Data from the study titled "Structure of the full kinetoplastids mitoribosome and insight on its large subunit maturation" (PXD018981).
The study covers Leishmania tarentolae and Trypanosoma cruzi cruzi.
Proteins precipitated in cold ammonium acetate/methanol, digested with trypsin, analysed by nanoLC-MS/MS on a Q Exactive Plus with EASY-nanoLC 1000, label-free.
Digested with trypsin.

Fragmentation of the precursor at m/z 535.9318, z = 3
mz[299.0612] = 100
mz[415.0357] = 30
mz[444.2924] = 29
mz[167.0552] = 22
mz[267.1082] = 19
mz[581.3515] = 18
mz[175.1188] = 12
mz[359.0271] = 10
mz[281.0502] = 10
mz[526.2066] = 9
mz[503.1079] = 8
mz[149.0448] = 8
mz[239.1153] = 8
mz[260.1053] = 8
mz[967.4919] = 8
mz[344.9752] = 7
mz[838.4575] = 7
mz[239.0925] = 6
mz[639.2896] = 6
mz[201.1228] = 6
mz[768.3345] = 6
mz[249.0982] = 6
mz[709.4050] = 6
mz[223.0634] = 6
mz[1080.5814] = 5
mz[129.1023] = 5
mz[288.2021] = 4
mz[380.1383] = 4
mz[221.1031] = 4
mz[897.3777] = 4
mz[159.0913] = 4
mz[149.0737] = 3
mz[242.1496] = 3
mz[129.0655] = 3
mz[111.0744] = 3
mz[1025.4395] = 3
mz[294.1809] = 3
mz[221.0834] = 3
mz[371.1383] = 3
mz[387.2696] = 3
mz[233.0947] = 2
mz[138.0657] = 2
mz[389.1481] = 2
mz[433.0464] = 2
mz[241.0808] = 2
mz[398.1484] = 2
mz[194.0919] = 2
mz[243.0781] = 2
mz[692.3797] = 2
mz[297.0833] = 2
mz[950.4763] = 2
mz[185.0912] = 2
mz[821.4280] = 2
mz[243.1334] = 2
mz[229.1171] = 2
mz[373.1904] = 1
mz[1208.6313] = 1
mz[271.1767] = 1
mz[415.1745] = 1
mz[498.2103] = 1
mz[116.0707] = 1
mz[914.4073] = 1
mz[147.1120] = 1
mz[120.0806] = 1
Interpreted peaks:
ion	m/z
y1	175.1188
y2	288.2021
y3	387.2696
y4	444.2924
y5	581.3515
y6	709.4050
y7	838.4575
y8	967.4919
y9	1080.5814
y10	1208.6313
b2	267.1082
b3	398.1484
b4	526.2066
b5	639.2896
b6	768.3345
b7	897.3777
b8	1025.4395
y2-NH3	271.1767
y6-NH3	692.3797
y7-NH3	821.4280
y8-NH3	950.4763
b2-H2O	249.0982
b3-H2O	380.1383
a2	239.1153
a4	498.2103
internal-EMQ-H2O	371.1383
internal-MQL	373.1904
internal-EMQ	389.1481
Best candidate: HEMQLEEQHGVLR (very strong, 99%)
Modified residues: none | Chemical formula: C67H108N22O22S | Share of listed intensity explained: 38% | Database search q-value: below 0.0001 | Protein: Uncharacterized protein (LtaPh_3315600, A0A640KQV2) | Protein's organism: Leishmania tarentolae | Neutral mass: 1604.774 Da